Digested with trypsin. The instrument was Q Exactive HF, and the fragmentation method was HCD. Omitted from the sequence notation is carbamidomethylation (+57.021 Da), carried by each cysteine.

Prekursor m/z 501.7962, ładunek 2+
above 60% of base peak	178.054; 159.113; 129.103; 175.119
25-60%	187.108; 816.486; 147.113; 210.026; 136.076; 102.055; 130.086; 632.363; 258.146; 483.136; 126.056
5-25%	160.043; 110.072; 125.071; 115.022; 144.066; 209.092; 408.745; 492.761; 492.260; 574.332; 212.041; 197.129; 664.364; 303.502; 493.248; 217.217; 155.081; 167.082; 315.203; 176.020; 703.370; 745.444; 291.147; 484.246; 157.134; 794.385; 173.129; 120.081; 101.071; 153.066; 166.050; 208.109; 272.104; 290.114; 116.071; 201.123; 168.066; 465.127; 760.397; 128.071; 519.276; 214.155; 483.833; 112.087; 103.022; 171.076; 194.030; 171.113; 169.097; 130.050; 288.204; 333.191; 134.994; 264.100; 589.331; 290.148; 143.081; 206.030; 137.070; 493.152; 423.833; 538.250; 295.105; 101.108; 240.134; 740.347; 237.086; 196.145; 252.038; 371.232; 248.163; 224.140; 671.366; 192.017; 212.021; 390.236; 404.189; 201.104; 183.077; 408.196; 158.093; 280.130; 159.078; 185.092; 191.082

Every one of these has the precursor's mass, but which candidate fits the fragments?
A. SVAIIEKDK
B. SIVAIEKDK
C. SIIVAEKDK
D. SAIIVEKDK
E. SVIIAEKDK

A
The counts of b and y ions that match are 10 for A, 6 for B, 5 for C, 5 for D and 7 for E.

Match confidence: 99%
Explained peaks:
y1: 147.11
y3: 390.24
y4: 519.28
y5: 632.36
y6: 745.44
y7: 816.49
y7++: 408.75
b2: 187.11
b3: 258.15
b4: 371.23
y1-H2O: 129.10
y1-NH3: 130.09
b2-H2O: 169.10
b3-H2O: 240.13
a2: 159.11
imm. K: 101.11
imm. E: 102.06